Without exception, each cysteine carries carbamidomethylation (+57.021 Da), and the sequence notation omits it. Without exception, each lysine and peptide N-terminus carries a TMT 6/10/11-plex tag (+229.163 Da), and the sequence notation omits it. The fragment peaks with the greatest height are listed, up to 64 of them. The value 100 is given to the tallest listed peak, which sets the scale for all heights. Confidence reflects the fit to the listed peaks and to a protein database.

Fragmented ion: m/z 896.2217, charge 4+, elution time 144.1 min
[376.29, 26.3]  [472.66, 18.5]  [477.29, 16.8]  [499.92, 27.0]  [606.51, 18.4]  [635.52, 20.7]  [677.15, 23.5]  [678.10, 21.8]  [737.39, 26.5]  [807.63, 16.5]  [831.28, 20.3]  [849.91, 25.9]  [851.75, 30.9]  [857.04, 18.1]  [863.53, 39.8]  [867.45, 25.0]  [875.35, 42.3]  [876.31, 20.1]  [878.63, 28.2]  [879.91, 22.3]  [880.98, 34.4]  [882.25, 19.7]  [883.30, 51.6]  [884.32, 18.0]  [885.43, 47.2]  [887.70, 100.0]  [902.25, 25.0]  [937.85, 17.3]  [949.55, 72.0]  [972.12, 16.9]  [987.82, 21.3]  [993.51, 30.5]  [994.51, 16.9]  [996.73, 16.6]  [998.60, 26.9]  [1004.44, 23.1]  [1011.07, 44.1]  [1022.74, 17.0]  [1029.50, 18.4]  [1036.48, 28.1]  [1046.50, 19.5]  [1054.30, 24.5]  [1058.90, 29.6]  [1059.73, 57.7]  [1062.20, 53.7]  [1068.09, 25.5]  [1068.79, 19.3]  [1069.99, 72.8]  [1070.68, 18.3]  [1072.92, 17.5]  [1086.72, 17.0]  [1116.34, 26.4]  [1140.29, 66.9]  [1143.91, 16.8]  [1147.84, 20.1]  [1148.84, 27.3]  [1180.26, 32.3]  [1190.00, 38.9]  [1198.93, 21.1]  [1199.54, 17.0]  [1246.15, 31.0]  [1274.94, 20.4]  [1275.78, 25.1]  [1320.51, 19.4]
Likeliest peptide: GLEVEQLSTTCQNLQWLKEEMETK
Match probability: 90%
Mods: only the fixed ones; Calculated mass: 3580.8726 Da; Precursor mass error: -4.1 ppm; Bond coverage: 11 of 23; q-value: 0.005; Protein: Myomegalin (PDE4DIP, Q5VU43); Stretches of unproven order: G1-Q6, S8-T9, T10-C11, N13-L14, Q15-L17, K18-E20
Interpreted peaks: y1 at 376.29 | y2 at 477.29 | y3 at 606.51 | y4 at 737.39 | y7²⁺ at 677.15 | y12²⁺ at 1004.44 | y13²⁺ at 1068.09 | y15²⁺ at 1198.93 | b6 at 885.43 | b7 at 998.60 | b14²⁺ at 902.25 | b6-H2O at 867.45

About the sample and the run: Material from Homo sapiens was analysed. The proteins were cleaved with trypsin. Recorded with CID fragmentation (instrument: Orbitrap Fusion Lumos). Low-resolution MS/MS; allow 0.5 m/z on fragment masses.